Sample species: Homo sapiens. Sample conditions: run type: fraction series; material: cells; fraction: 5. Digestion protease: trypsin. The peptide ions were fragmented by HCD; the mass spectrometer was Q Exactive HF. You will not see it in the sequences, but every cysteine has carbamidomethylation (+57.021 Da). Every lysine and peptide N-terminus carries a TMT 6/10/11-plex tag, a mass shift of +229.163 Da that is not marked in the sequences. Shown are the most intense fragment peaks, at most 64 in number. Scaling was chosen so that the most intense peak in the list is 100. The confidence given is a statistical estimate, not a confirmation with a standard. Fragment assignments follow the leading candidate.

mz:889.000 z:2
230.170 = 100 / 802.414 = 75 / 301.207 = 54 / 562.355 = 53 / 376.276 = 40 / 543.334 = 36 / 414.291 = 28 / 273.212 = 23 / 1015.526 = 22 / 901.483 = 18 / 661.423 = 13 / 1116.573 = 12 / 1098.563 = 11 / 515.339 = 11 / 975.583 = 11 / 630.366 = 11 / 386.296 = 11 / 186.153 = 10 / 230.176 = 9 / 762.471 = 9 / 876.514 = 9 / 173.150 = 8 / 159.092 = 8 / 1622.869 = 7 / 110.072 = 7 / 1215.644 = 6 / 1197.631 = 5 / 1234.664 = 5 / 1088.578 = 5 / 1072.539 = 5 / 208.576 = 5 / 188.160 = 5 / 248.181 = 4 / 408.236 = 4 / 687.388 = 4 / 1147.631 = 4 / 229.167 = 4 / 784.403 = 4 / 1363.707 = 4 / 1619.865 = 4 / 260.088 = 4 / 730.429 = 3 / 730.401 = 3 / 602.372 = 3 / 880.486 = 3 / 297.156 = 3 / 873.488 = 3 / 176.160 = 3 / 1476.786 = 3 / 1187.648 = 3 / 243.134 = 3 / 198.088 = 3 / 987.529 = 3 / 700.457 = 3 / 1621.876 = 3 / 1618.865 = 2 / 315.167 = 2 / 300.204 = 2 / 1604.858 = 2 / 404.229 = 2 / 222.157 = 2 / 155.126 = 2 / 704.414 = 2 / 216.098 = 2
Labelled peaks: 376.28 is y_1 +K | 562.36 is y_2 +W | 661.42 is y_3 +V | 762.47 is y_4 +T | 876.51 is y_5 +N | 975.58 is y_6 +V | 1147.63 is y_8 +GD | 1234.66 is y_9 +S | 1363.71 is y_10 +E | 1476.79 is y_11 +L | 301.21 is b_1 +A | 414.29 is b_2 +L | 543.33 is b_3 +E | 630.37 is b_4 +S | 687.39 is b_5 +G | 802.41 is b_6 +D | 901.48 is b_7 +V | 1015.53 is b_8 +N | 1116.57 is b_9 +T | 1215.64 is b_10 +V | 784.40 is b_6-H2O | 1098.56 is b_9-H2O | 1197.63 is b_10-H2O | 273.21 is a_1 | 386.30 is a_2 | 515.34 is a_3 | 602.37 is a_4 | 873.49 is a_7 | 987.53 is a_8 | 1088.58 is a_9 | 1187.65 is a_10 | 880.49 is prec-NH3^2 | 198.09 is int NT-H2O | 216.10 is int NT | 243.13 is int LE | 260.09 is int SGD | 297.16 is int VNT-H2O | 315.17 is int VNT | 159.09 is immonium W | 230.17 is cleaved tag
Rank 1: ALESGDVNTVWK (prob. 0.99)
Protein: Ras GTPase-activating-like protein IQGAP1 (IQGAP1, P46940); Residues: 466-477; Taxon: Homo sapiens; Observed mass: 1775.985 Da